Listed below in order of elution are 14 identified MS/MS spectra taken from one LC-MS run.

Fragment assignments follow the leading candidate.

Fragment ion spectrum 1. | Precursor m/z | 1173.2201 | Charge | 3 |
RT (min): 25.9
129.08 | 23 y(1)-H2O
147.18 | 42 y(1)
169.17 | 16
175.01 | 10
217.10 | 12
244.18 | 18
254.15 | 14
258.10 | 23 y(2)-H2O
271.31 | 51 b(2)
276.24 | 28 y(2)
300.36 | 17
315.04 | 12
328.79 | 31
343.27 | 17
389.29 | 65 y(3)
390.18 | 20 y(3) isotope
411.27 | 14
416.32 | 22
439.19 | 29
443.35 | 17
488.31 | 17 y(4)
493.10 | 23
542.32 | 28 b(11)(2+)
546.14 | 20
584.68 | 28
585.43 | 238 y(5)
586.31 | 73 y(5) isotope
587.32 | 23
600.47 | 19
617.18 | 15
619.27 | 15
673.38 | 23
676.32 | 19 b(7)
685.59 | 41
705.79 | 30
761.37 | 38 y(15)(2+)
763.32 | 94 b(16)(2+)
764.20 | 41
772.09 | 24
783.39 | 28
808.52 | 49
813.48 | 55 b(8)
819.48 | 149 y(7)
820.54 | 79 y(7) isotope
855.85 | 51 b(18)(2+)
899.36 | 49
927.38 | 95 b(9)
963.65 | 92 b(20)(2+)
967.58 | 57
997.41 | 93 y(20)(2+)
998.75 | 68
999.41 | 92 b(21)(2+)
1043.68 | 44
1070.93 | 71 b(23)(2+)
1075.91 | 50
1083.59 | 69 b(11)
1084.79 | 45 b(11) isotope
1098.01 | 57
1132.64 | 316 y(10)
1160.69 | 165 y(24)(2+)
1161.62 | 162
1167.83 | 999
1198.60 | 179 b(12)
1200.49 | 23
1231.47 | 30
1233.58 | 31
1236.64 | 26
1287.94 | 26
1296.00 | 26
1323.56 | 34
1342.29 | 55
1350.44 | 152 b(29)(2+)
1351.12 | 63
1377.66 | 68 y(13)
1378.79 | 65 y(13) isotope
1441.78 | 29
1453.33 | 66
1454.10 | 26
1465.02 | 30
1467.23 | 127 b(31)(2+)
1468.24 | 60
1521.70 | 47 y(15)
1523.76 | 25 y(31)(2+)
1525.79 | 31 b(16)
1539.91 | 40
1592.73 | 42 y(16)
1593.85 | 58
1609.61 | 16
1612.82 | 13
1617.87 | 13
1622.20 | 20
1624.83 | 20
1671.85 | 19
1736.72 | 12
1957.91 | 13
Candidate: NRGSGFGHNGVDGNGVGQSQAGSGSTPSEPHPVLEK
P(correct): 99%
Mods: none
Error: +0.5 ppm
Explained intensity: 50%
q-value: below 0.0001

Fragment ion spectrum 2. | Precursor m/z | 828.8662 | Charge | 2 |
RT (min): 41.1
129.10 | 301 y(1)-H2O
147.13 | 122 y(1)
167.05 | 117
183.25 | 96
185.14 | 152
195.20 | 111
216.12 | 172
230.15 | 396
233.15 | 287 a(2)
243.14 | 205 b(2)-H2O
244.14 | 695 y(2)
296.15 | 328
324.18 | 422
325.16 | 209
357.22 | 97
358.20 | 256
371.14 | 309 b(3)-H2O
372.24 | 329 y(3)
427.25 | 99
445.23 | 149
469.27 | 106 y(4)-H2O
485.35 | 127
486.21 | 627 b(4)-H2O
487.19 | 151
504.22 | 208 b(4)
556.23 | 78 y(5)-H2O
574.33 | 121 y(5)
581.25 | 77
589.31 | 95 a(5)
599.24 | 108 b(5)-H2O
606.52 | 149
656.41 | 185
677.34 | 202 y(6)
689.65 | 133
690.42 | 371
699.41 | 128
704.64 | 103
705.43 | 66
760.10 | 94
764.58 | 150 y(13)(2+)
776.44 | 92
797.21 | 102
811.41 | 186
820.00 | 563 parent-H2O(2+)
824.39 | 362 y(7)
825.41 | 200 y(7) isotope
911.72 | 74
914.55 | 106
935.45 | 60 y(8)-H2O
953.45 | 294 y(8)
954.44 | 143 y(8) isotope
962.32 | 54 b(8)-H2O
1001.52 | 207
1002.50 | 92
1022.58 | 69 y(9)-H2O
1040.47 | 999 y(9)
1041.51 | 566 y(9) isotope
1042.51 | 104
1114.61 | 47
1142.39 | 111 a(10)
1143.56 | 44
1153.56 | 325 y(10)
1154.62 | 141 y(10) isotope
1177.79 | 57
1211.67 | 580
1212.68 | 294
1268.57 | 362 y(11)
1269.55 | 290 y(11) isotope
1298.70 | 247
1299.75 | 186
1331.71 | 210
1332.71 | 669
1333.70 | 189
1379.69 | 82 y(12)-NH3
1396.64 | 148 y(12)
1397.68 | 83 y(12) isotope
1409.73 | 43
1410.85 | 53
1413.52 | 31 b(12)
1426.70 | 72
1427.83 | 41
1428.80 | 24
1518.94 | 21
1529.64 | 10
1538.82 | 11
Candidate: EMQDLSEFCSDKPK
P(correct): 90%

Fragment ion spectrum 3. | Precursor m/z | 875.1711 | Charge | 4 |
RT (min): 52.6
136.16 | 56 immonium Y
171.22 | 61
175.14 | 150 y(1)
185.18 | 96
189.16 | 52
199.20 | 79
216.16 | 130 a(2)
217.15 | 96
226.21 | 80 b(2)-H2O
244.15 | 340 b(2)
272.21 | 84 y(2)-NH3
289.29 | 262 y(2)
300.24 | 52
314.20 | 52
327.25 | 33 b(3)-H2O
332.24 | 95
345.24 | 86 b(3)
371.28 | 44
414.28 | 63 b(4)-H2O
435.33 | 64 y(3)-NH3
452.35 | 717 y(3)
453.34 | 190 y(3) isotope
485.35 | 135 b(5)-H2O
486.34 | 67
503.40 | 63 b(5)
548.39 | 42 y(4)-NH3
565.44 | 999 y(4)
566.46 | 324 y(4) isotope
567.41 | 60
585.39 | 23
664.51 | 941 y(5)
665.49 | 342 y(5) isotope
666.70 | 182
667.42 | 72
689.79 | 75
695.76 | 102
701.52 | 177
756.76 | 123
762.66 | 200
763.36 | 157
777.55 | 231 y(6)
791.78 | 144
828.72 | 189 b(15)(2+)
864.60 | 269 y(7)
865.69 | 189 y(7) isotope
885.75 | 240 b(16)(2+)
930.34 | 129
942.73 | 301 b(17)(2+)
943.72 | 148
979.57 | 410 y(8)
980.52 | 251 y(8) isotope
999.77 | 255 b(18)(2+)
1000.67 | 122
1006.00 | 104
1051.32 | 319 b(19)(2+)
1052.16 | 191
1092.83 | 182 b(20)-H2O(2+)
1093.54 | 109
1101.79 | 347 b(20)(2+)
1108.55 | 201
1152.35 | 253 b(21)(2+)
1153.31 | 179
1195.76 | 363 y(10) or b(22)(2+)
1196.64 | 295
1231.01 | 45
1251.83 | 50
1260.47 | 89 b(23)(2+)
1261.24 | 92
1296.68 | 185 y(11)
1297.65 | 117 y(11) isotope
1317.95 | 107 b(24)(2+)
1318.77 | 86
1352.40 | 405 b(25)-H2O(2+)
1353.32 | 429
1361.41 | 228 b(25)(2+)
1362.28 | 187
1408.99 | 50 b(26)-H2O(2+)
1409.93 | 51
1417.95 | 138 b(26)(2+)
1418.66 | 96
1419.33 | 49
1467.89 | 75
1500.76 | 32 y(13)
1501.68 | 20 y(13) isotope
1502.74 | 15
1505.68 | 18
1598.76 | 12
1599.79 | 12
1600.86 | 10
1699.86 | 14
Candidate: NETSAPFKERPTPSLNNNCTTSEDSLVLYNR
P(correct): 90%

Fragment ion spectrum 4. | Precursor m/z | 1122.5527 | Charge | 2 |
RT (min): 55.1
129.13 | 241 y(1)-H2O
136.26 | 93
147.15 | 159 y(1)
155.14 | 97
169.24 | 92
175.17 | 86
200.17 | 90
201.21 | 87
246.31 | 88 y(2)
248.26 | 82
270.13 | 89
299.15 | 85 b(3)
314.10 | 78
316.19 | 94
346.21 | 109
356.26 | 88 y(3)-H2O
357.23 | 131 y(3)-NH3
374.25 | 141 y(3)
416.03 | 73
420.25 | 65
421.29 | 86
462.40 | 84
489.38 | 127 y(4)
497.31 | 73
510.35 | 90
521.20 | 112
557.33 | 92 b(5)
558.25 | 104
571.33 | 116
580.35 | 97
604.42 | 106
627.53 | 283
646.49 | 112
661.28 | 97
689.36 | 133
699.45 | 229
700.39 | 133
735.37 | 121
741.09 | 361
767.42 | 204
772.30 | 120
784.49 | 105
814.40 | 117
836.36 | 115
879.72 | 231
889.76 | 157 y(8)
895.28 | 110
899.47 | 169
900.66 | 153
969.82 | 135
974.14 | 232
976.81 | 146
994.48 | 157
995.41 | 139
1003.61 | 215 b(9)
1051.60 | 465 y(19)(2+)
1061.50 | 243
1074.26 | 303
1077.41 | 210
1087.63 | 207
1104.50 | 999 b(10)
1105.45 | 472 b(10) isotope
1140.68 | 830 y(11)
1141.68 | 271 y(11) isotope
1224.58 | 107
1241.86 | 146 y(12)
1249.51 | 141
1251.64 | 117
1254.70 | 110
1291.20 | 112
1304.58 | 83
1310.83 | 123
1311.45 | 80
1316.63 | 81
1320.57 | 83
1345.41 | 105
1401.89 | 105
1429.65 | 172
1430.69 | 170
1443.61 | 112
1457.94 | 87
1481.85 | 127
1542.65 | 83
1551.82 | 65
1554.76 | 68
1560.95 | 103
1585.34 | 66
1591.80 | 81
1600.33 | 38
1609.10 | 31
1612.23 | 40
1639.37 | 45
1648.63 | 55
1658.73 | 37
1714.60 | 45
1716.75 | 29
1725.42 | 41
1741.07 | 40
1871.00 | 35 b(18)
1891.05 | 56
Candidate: AAREECPVFTPPGGETLDQVK
P(correct): 90%

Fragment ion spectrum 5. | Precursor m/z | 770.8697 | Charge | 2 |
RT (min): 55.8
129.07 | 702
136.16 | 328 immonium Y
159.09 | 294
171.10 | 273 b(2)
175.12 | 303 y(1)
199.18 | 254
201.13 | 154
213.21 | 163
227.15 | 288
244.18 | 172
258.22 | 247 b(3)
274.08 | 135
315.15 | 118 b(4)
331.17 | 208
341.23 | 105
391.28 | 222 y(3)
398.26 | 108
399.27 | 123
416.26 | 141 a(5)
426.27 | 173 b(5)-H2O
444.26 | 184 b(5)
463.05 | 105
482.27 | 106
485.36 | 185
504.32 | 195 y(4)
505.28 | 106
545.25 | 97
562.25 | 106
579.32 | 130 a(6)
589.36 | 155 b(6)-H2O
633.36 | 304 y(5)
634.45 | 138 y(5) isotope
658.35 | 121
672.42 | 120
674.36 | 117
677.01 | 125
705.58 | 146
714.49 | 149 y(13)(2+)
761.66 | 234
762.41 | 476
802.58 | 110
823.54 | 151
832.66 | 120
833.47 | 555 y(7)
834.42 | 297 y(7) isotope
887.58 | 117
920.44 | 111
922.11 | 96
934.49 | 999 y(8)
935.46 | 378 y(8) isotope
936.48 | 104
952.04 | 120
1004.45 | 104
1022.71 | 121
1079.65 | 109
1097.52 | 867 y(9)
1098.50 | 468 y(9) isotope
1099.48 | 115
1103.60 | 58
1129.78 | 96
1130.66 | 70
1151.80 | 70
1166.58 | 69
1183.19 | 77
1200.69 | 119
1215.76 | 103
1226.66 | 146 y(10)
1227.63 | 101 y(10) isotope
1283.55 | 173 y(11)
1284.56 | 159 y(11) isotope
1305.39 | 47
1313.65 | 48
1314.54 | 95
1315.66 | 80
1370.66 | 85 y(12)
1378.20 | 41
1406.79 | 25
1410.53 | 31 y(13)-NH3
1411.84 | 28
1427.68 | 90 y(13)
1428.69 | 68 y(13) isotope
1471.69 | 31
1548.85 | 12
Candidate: LGSGEYTAEELCIR
P(correct): 90%

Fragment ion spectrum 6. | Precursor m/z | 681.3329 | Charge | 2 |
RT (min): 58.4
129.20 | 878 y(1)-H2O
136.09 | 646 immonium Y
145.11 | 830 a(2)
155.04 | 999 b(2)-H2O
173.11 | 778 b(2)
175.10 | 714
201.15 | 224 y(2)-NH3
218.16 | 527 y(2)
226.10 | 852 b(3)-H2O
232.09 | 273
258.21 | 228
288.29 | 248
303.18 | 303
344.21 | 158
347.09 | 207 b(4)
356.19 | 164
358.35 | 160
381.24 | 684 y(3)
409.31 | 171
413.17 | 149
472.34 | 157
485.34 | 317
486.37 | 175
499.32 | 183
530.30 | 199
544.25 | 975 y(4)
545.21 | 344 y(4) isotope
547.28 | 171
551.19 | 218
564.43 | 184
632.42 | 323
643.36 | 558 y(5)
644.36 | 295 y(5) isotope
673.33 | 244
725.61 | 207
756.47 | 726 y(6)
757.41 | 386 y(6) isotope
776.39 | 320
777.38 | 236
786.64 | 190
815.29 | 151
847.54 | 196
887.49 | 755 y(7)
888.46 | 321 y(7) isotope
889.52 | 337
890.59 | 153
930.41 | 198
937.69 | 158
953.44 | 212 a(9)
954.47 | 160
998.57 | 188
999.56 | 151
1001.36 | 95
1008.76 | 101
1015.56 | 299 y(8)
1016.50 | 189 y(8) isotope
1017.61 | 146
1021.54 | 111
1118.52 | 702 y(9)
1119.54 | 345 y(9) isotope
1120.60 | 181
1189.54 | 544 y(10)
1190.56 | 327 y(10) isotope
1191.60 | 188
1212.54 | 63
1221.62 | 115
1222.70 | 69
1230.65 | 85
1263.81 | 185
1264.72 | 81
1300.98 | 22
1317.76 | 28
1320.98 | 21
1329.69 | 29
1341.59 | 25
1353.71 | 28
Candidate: ATACQMLVYYAK
P(correct): 90%

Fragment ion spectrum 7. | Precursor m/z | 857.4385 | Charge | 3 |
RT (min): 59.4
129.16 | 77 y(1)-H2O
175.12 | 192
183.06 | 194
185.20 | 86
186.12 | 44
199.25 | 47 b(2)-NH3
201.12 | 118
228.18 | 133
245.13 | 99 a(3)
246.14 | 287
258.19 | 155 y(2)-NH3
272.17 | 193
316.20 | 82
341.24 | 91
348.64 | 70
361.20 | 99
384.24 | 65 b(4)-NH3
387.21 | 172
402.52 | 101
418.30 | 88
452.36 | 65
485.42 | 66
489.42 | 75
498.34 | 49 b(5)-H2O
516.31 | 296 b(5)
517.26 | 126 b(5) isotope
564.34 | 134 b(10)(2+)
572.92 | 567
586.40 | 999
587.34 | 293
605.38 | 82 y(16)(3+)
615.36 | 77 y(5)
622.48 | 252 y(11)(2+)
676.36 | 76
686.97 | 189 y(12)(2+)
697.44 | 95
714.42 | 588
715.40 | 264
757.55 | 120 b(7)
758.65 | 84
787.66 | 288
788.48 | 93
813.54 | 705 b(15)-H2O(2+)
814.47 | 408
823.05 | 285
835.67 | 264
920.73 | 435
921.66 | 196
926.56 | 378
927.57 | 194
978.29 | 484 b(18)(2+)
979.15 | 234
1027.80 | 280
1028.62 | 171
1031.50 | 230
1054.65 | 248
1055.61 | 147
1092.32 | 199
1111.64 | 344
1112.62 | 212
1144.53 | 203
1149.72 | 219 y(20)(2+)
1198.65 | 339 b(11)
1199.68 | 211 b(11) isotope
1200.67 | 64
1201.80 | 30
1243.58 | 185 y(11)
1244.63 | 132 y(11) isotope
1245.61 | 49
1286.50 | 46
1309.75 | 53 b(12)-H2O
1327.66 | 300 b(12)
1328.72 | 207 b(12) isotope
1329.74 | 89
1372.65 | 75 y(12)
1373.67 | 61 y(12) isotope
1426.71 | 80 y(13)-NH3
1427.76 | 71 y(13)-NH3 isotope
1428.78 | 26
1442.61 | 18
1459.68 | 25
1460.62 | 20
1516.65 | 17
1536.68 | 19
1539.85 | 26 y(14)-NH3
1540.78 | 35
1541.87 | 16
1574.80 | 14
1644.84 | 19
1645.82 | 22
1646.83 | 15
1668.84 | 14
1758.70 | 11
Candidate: SQGQDLQEQLAEGCRLAQQLVQK
P(correct): 85%

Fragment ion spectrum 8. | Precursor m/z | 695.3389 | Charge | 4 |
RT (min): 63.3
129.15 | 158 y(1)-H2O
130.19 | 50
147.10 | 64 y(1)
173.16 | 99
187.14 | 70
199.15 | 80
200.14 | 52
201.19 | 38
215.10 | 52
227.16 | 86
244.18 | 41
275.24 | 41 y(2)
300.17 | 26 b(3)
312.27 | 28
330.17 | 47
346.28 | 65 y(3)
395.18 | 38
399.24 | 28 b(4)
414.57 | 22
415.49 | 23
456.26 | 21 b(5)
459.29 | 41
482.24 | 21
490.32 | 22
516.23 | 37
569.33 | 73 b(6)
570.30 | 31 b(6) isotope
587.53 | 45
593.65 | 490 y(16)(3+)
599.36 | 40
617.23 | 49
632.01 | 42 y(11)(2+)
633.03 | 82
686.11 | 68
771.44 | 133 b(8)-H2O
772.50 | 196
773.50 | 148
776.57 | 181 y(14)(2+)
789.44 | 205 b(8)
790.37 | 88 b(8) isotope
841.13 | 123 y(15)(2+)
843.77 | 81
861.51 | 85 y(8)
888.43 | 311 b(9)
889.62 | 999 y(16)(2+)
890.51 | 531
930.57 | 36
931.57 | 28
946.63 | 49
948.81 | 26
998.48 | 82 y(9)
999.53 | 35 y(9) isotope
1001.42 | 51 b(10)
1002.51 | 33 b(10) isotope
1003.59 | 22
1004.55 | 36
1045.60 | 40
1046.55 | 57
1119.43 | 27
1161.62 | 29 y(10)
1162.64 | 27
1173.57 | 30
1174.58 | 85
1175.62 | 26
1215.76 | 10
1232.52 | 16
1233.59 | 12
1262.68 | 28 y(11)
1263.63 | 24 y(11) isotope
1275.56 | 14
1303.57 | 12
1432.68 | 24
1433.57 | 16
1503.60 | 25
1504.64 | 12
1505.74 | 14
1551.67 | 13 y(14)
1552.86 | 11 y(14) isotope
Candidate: SPDVGLYGVIPECGETYHSDLAEAKK
P(correct): 90%

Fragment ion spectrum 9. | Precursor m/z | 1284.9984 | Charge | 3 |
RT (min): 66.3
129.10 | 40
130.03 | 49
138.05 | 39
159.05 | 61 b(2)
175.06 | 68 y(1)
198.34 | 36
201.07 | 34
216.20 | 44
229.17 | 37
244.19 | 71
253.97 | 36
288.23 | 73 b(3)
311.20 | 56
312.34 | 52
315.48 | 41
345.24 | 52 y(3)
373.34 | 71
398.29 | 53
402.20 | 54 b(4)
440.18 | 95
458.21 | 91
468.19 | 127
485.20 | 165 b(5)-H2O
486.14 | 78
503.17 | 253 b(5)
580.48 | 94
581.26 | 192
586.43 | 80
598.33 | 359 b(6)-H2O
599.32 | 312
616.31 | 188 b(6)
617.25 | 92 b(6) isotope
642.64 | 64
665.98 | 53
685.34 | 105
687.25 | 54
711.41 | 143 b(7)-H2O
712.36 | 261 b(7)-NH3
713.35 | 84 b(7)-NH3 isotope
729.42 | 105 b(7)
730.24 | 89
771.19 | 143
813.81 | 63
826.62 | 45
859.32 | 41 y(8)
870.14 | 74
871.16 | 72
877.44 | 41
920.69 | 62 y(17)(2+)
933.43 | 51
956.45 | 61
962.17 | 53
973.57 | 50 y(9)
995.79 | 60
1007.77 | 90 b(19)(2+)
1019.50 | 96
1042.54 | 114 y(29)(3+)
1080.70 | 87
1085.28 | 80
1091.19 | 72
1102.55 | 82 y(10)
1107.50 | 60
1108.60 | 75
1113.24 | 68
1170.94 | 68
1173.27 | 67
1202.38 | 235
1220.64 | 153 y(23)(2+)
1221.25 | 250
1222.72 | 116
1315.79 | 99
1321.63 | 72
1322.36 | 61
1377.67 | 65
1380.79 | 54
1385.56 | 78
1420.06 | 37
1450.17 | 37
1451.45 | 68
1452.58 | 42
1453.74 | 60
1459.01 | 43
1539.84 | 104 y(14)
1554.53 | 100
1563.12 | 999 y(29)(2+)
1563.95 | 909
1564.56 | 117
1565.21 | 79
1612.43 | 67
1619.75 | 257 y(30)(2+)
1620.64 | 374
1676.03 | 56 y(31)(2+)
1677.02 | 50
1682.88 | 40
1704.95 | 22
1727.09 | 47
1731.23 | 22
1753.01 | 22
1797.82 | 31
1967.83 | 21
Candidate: SAENTILPEEETVVQNTSAGKDPLKVENSQVTVAVR
P(correct): 99%
Mods: none
Error: -0.5 ppm
Explained intensity: 37%
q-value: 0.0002

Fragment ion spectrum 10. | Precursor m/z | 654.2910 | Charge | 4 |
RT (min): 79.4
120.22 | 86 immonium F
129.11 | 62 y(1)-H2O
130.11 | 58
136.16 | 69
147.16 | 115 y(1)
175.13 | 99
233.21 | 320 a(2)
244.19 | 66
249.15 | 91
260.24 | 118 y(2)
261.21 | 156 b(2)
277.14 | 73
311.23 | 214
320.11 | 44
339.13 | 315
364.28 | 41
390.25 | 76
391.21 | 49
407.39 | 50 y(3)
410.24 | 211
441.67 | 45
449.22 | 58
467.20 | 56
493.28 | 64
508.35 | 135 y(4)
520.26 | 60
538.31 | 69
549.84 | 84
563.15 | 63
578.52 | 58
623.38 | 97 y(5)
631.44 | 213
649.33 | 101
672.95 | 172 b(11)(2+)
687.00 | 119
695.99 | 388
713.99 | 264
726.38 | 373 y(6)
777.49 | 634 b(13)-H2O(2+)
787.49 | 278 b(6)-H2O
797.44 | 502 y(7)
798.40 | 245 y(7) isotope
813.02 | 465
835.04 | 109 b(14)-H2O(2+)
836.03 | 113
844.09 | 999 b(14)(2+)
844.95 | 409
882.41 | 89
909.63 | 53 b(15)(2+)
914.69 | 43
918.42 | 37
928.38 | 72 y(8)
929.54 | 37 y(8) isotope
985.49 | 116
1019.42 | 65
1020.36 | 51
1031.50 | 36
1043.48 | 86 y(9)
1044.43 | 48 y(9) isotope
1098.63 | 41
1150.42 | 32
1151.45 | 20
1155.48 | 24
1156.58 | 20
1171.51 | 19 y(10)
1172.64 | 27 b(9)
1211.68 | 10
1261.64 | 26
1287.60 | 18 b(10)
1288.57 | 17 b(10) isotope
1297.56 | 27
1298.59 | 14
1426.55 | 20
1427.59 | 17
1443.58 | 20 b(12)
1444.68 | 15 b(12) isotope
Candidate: LFEFMHETHDGVQDMACDTFIK
P(correct): 90%

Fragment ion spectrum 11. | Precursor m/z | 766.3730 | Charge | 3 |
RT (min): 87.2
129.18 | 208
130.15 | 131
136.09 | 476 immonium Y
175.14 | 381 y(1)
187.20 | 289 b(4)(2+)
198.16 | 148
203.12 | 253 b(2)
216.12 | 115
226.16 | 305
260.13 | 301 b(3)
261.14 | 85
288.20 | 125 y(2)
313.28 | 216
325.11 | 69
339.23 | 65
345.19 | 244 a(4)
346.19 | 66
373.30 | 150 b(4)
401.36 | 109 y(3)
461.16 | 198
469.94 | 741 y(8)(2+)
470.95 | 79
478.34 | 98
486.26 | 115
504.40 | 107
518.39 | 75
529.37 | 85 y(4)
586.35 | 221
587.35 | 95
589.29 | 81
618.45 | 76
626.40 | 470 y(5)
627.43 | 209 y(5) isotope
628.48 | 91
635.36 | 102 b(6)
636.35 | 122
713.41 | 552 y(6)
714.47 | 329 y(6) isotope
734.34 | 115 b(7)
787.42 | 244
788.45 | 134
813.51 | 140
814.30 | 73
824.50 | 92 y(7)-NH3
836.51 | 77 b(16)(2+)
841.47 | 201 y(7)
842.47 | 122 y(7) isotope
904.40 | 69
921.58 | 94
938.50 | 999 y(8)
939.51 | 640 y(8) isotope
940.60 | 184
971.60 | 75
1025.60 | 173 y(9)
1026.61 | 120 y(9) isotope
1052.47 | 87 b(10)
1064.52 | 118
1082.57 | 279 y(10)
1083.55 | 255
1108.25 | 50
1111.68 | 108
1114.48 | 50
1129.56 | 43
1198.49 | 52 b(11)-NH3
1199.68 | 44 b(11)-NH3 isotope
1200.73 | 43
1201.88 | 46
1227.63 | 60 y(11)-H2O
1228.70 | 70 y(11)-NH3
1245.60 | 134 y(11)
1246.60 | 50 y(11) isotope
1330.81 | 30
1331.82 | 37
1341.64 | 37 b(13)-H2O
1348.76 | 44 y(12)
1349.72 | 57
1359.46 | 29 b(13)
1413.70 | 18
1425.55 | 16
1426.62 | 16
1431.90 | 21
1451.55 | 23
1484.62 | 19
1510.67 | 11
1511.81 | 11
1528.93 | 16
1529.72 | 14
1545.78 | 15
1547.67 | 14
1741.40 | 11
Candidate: MAGIFDVNTCYGSPQSPQLIR
P(correct): 90%

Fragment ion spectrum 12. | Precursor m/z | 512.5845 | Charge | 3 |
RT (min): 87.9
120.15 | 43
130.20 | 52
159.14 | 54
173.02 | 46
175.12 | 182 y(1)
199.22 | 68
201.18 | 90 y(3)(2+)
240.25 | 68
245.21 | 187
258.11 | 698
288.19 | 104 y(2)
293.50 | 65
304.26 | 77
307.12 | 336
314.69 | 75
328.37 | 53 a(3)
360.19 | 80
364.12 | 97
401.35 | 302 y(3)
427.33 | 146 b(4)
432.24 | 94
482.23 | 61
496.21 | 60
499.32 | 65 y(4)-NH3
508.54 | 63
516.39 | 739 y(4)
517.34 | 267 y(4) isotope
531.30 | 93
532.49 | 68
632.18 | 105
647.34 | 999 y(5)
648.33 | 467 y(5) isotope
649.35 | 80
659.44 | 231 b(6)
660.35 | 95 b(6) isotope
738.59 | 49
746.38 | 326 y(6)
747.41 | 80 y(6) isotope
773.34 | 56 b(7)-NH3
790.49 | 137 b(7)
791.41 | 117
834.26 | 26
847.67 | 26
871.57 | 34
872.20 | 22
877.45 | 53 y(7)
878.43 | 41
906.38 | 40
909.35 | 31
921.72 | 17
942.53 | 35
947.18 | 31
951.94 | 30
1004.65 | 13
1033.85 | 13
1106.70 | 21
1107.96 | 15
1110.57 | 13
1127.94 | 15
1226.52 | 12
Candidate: VQQACEMVMDILR
P(correct): 90%

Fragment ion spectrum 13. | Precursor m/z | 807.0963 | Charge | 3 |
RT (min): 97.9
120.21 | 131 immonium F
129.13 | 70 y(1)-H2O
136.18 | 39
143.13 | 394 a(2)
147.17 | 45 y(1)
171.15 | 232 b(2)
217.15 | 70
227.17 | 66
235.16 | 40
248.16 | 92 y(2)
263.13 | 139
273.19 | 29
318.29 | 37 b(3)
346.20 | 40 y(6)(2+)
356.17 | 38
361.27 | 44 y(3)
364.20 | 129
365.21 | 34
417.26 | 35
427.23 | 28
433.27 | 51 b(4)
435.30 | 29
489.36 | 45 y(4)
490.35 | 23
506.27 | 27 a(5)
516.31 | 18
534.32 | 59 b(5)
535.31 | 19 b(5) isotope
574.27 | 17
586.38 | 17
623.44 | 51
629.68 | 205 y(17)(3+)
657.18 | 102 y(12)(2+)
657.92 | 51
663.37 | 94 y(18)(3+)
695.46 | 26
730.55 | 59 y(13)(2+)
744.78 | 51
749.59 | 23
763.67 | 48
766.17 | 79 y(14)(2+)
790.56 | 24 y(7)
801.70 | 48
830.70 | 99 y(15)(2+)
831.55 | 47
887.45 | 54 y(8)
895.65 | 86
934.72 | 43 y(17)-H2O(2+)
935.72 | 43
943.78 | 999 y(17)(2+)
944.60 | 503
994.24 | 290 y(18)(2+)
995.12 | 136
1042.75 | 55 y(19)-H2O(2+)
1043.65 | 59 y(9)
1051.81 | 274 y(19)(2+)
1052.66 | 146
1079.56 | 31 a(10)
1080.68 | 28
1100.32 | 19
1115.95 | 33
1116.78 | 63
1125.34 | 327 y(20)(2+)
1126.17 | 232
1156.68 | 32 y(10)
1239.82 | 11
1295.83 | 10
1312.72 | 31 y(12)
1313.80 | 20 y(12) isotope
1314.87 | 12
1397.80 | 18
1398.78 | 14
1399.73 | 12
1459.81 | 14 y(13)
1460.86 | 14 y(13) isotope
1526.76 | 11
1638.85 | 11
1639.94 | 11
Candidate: AVFDTPEEAFGVLRPVCVQLTK
P(correct): 90%

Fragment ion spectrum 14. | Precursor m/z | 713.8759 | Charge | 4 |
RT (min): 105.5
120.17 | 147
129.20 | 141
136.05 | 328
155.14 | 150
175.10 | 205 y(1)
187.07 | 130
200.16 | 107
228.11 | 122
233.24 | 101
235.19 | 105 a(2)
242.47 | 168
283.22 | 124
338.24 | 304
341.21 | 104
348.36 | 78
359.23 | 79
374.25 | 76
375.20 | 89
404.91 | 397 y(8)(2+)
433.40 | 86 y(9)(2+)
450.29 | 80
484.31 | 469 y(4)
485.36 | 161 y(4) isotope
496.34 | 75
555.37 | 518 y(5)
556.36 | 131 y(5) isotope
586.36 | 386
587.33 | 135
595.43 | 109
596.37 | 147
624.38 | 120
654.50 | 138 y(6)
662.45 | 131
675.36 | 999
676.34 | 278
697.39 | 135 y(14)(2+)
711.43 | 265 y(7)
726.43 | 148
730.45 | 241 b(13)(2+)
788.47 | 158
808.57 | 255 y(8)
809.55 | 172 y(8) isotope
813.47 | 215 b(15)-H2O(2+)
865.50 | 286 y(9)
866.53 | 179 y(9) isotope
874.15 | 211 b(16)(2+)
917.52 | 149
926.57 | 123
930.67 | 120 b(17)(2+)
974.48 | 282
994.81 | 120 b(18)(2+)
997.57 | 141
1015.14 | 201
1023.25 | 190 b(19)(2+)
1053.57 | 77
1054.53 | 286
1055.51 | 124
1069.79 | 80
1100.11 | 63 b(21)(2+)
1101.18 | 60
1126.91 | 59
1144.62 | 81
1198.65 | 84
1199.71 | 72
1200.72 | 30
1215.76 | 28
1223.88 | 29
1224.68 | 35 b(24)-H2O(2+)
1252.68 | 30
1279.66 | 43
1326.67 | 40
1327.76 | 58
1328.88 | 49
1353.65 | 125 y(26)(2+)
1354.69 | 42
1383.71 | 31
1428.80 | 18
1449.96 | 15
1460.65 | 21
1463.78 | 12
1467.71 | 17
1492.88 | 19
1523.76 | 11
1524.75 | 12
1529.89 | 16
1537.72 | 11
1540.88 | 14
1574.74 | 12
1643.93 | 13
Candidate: FDDGQVPEHLLHALACLQGPGVAPVLR
P(correct): 90%

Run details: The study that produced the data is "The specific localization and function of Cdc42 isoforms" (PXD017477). The sample was obtained from Homo sapiens. Recorded for this sample: strain: HEK; material: cell lysate; extract: GFP-Trap immunoprecipitation, on-bead trypsin/LysC digest; time: 2 days after transfection. Proteolysis: trypsin. Spectra from Orbitrap Fusion, fragmentation method HCD. Expect fragment mass errors of up to 0.5 m/z.